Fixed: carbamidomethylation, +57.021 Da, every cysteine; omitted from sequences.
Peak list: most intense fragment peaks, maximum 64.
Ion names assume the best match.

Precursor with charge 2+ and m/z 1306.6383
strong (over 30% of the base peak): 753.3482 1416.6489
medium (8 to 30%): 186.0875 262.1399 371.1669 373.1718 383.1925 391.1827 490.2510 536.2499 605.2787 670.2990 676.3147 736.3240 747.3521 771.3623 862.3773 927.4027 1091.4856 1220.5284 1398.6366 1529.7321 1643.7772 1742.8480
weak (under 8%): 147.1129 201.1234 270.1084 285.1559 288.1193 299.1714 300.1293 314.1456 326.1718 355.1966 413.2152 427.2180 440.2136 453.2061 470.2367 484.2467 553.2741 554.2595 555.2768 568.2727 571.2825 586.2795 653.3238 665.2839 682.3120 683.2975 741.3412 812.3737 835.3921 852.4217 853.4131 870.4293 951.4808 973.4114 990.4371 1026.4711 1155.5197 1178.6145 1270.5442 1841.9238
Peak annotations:
147.1129,y1+ +K
262.1399,y2+ +D
391.1827,y3+ +E
490.2510,y4+ +V
605.2787,y5+ +D
676.3147,y6+ +A
747.3521,y7+ +A
862.3773,y8+ +D
990.4371,y9+ +Q
1091.4856,y10+ +T
1220.5284,y11+ +E
1416.6489,y13+ +PV
1529.7321,y14+ +I
1643.7772,y15+ +N
1742.8480,y16+ +V
1841.9238,y17+ +V
288.1193,b3+ +EAS
586.2795,b6+ +LGQ
771.3623,b8+ +NA
870.4293,b9+ +V
373.1718,y3-H2O+
973.4114,y9-NH3+
1398.6366,y13-H2O+
270.1084,b3-H2O+
383.1925,b4-H2O+
440.2136,b5-H2O+
568.2727,b6-H2O+
682.3120,b7-H2O+
683.2975,b7-NH3+
753.3482,b8-H2O+
852.4217,b9-H2O+
853.4131,b9-NH3+
951.4808,b10-H2O+
1178.6145,b12-H2O+
186.0875,int. GQ
201.1234,int. SL
285.1559,int. NAV
299.1714,int. LGQ
300.1293,int. GQN
314.1456,int. QNA
326.1718,int. PVE
371.1669,int. GQNA
413.2152,int. LGQN
427.2180,int. PVET
555.2768,int. PVETQ
Possible identities: {"EASLGQNAVVNIPVETQDAADVEDK": "99%"}
Modified residues: none
Elemental formula: C109H178N30O44
Calculated mass: 2611.2613 Da
Mass error: +0.3 ppm
Explained intensity: 79%
Backbone bonds with an ion: 18 of 24

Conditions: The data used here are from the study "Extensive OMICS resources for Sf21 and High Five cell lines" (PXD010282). Species in the dataset: Spodoptera frugiperda and Trichoplusia ni. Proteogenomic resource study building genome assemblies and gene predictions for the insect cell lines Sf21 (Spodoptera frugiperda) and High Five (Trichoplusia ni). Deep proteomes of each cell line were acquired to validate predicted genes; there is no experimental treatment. Peptides were produced with trypsin as the protease. The peak lists were processed by MaxQuant, which moves fragments of known charge to their 1+ m/z.